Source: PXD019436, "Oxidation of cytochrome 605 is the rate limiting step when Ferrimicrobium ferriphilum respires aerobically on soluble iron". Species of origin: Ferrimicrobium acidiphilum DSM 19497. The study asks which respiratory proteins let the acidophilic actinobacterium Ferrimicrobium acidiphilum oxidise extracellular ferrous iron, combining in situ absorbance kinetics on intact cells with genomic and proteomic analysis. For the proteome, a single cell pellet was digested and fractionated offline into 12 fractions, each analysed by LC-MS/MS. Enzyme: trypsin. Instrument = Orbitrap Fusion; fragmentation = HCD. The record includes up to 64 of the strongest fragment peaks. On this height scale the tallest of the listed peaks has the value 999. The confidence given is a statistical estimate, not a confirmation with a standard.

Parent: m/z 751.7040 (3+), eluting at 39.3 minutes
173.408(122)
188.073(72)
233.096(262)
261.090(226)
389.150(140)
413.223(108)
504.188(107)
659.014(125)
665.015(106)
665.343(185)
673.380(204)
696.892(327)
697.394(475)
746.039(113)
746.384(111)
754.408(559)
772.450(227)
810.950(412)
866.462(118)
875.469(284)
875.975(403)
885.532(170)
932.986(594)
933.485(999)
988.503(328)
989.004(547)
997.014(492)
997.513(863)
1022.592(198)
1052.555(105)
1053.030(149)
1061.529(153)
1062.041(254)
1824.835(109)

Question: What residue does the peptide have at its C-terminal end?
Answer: R = arginine.

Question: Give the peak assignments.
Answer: a(2) = 233.096, b(2) = 261.090, b(3) = 389.150, y(3) = 413.223, y(17)^3 = 665.015, y(5) = 673.380, y(12)^2 = 696.892, y(12)^2 M+1 = 697.394, y(13)^2 = 754.408, y(6) = 772.450, y(14)^2 = 810.950, y(15)-H2O^2 = 866.462, y(15)^2 = 875.469, y(15)^2 M+1 = 875.975, y(7) = 885.532, y(16)^2 = 932.986, y(16)^2 M+1 = 933.485, y(17)-NH3^2 = 988.503, y(17)-NH3^2 M+1 = 989.004, y(17)^2 = 997.014, y(17)^2 M+1 = 997.513, y(8) = 1022.592, y(18)-NH3^2 = 1053.030, y(18)^2 = 1061.529

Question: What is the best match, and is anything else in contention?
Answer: MEQDELDGELAHLVFLTHR - 0.99